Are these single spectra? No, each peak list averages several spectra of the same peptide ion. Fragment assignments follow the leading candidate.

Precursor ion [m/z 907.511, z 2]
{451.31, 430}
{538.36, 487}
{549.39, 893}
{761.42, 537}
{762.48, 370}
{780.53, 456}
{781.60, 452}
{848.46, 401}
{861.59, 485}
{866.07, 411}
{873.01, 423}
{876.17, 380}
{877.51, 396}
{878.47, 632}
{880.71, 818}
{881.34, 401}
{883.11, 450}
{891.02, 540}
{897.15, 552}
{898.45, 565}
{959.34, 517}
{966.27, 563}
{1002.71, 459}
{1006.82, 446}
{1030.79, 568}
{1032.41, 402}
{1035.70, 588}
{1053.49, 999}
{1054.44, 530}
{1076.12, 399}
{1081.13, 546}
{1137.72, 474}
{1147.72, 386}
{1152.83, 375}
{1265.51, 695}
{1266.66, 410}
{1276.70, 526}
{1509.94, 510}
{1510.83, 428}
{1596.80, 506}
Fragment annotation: {"451.31": "y1", "538.36": "y2", "780.53": "y4", "966.27": "y5", "1053.49": "y6", "1152.83": "y7", "1265.51": "y8", "549.39": "b2", "761.42": "b4", "848.46": "b5", "1147.72": "b7", "1276.70": "b8", "898.45": "precursor-H2O++", "1054.44": "y6 M+1", "1266.66": "y8 M+1"}
Candidate sequences:
1. (+304.21)-EDLVSWLESK(+304.21) | 0.99
Modifications: an iTRAQ 8-plex tag on the N-terminus and an iTRAQ 8-plex tag on K10
Formula: C68[13C]14H132N18[15N]2O25
Monoisotopic mass: 1813.0083 Da
Matched intensity: 40%
Bond coverage: 8 of 9
Protein match: Pentatricopeptide repeat-containing protein At5g46580, chloroplastic (At5g46580, Q9LS25)
Protein positions: 693-702
Species: Arabidopsis thaliana

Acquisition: The sample was prepared from Arabidopsis thaliana. The fragments were produced by CID. Fragment masses are of low resolution, good to about 0.5 m/z.